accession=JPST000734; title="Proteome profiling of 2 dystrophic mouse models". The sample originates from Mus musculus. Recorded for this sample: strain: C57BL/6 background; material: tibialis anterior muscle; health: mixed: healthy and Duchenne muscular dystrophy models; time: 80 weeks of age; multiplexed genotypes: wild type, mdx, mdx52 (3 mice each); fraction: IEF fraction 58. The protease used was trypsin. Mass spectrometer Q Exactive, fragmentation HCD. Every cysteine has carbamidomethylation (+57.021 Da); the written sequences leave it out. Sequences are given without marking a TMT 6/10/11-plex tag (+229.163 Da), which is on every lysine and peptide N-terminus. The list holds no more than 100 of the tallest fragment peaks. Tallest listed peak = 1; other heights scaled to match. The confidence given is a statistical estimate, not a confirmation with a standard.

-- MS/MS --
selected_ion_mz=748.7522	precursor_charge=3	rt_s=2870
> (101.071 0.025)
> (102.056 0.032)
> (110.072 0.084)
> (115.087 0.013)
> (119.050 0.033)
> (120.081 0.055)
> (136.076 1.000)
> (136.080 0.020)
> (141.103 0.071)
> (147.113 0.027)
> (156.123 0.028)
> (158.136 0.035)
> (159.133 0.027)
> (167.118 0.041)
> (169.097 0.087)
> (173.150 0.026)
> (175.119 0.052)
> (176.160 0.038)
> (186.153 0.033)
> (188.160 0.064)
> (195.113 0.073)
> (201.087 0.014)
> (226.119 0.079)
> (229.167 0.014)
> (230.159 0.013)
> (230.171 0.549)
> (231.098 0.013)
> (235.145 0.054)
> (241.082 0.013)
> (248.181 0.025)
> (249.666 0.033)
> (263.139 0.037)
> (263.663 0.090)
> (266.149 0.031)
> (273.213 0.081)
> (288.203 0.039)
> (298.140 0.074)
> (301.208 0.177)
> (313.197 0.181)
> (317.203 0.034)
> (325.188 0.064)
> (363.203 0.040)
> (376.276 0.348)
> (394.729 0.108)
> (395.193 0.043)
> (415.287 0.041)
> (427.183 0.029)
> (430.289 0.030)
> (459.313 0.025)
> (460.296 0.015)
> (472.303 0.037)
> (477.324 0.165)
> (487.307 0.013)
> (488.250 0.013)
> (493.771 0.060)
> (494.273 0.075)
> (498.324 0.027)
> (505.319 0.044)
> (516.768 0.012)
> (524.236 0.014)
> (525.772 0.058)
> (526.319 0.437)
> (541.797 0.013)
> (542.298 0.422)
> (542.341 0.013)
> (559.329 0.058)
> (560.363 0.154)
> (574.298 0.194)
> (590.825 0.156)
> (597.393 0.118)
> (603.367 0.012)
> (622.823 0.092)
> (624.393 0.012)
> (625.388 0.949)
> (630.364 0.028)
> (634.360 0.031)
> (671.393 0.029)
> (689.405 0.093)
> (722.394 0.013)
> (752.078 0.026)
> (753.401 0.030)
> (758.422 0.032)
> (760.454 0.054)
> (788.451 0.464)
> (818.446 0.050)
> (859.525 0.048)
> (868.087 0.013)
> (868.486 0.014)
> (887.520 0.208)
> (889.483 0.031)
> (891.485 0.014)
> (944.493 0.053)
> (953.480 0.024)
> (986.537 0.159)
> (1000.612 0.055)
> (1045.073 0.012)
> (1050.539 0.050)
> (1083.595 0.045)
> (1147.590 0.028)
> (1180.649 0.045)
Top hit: APQVYVLPPPAEEM(+15.99)TK (confidence 99%)
Modifications: oxidation on M14; Elemental formula: C97[13C]8H168N20[15N]2O29S; Theoretical neutral mass: 2243.2277 Da; Explained intensity: 81%; Order taken from the database: P2-Q3, A11-E12, E13-M14
Annotation: 376.276 y1+ | 477.324 y2+ | 753.401 y4+ | 953.480 y6+ | 1050.539 y7+ | 525.772 y7++ | 1147.590 y8+ | 574.298 y8++ | 622.823 y9++ | 301.208 b1+ | 526.319 b3+ | 625.388 b4+ | 788.451 b5+ | 887.520 b6+ | 1000.612 b7+ | 459.313 y2-H2O+ | 460.296 y2-NH3+ | 230.159 y2-H2O++ | 560.363 y3-CH4SO+ | 689.405 y4-CH4SO+ | 818.446 y5-CH4SO+ | 889.483 y6-CH4SO+ | 986.537 y7-CH4SO+ | 493.771 y7-CH4SO++ | 516.768 y7-H2O++ | 1083.595 y8-CH4SO+ | 542.298 y8-CH4SO++ | 1180.649 y9-CH4SO+ | 590.825 y9-CH4SO++ | 273.213 a1+ | 498.324 a3+ | 597.393 a4+ | 760.454 a5+ | 859.525 a6+ | 141.103 int PA-CO | 167.118 int PP-CO | 169.097 int PA | 195.113 int PP | 201.087 int AE | 226.119 int PQ | 235.145 int VY-CO | 263.139 int VY | 266.149 int PPA | 298.140 int PAE | 325.188 int PQV | 363.203 int PPPA | 395.193 int PPAE | 427.183 int PAEE | 488.250 int PQVY | 524.236 int PPAEE | 101.071 imm. Q | 102.056 imm. E | 136.076 imm. Y | 230.171 cleaved tag